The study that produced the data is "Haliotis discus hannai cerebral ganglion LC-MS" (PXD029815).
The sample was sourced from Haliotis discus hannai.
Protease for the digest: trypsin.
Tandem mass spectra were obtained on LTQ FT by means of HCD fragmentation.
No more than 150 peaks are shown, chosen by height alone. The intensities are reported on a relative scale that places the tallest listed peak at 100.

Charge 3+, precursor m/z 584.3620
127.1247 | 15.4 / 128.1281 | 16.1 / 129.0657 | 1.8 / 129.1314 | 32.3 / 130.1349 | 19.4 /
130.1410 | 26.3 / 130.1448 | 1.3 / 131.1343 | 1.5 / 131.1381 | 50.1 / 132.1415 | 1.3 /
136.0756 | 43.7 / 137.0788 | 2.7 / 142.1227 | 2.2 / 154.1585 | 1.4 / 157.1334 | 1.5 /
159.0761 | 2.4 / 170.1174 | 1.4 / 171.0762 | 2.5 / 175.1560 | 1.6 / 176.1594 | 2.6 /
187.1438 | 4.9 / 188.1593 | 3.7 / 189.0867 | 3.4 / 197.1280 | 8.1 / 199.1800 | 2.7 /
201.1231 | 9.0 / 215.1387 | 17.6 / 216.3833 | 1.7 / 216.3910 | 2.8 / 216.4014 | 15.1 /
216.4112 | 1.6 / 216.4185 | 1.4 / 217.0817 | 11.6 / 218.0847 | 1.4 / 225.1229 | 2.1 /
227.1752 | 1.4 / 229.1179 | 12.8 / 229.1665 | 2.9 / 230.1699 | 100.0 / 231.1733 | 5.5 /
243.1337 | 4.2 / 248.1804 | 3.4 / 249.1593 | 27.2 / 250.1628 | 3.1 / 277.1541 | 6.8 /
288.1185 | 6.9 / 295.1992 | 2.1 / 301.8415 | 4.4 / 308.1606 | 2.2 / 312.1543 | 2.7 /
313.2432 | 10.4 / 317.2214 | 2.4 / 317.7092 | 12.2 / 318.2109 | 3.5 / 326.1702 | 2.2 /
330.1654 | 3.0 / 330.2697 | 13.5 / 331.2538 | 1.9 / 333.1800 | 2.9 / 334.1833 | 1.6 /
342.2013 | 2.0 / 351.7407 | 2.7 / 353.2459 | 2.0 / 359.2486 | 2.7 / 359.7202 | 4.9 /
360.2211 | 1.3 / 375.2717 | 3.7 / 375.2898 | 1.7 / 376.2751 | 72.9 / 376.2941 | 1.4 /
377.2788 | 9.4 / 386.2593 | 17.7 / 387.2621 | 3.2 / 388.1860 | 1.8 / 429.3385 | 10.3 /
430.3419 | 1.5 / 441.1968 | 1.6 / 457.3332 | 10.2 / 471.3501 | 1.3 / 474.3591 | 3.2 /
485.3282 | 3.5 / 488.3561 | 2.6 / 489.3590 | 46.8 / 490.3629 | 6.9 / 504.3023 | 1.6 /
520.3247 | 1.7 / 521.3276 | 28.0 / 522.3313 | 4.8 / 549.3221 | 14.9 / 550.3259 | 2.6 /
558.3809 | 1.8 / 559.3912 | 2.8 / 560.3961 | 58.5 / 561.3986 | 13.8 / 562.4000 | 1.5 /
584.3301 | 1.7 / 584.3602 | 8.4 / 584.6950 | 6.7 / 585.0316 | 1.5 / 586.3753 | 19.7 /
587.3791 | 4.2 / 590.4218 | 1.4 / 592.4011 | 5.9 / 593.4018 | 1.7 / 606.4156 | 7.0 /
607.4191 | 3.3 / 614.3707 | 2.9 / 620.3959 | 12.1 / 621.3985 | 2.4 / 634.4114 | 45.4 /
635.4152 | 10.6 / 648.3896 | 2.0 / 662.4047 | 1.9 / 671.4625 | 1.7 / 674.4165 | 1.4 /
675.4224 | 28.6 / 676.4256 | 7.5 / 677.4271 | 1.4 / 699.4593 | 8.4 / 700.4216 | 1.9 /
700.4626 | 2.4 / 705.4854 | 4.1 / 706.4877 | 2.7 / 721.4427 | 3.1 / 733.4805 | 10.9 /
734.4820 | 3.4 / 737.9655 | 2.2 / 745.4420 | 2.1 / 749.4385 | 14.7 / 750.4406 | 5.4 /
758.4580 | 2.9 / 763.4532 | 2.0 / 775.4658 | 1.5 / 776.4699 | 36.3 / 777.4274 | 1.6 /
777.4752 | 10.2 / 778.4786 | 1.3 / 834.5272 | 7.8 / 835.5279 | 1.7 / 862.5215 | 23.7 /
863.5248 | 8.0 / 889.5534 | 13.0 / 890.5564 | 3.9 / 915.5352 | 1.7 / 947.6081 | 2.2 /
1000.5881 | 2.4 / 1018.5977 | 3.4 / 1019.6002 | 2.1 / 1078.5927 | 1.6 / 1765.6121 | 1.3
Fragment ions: [(127.12, "tag reporter"), (128.13, "tag reporter"), (129.13, "tag reporter"), (130.13, "tag reporter"), (130.14, "tag reporter"), (130.14, "tag reporter"), (131.13, "tag reporter"), (131.14, "tag reporter"), (132.14, "tag reporter iso1"), (136.08, "imm(Y)"), (137.08, "imm(Y) iso1"), (187.14, "internal IT-CO"), (189.09, "internal TD-CO"), (197.13, "internal IT-H2O"), (201.12, "internal VE-CO"), (215.14, "internal IT"), (217.08, "internal TD"), (218.08, "internal TD iso1"), (225.12, "internal EI-H2O"), (229.12, "internal VE"), (230.17, "intact tag"), (231.17, "intact tag iso1"), (243.13, "internal EI"), (249.16, "a2"), (250.16, "a2 iso1"), (277.15, "b2"), (288.12, "internal TDA"), (312.15, "internal ITD-H2O"), (317.71, "b3^2"), (318.21, "b3^2 iso1"), (330.17, "internal ITD"), (342.20, "internal VEI"), (359.25, "y1-NH3"), (376.28, "y1"), (377.28, "y1 iso1"), (429.34, "internal K(tmt)V-CO"), (430.34, "internal K(tmt)V-CO iso1"), (457.33, "internal K(tmt)V"), (471.35, "y2-H2O"), (489.36, "y2"), (490.36, "y2 iso1"), (521.33, "internal YK(tmt)"), (522.33, "internal YK(tmt) iso1"), (560.40, "y3"), (561.40, "y3 iso1"), (562.40, "y3 iso2"), (584.36, "parent^3"), (584.70, "parent^3 iso1"), (585.03, "parent^3 iso2"), (586.38, "internal K(tmt)VE"), (587.38, "internal K(tmt)VE iso1"), (606.42, "a3"), (607.42, "a3 iso1"), (620.40, "internal YK(tmt)V"), (621.40, "internal YK(tmt)V iso1"), (634.41, "b3"), (635.42, "b3 iso1"), (675.42, "y4"), (676.43, "y4 iso1"), (677.43, "y4 iso2"), (699.46, "internal K(tmt)VEI"), (700.46, "internal K(tmt)VEI iso1"), (705.49, "a4"), (706.49, "a4 iso1"), (733.48, "b4"), (734.48, "b4 iso1"), (737.97, "y9^2"), (749.44, "internal YK(tmt)VE"), (750.44, "internal YK(tmt)VE iso1"), (758.46, "y5-H2O"), (776.47, "y5"), (777.48, "y5 iso1"), (778.48, "y5 iso2"), (834.53, "a5"), (835.53, "a5 iso1"), (862.52, "b5"), (863.52, "b5 iso1"), (889.55, "y6"), (890.56, "y6 iso1"), (1000.59, "y7-H2O"), (1018.60, "y7"), (1019.60, "y7 iso1")]
First choice: LYK(tmt)VEITDALK(tmt), 99%
Modifications: a TMT 6/10/11-plex tag on K3 and a TMT 6/10/11-plex tag on K11
Formula: C76[13C]8H141N15[15N]2O22
Monoisotopic mass: 1750.0646 Da
Bonds covered: 9 of 10
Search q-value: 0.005
Residues whose order the peaks leave open: L1-Y2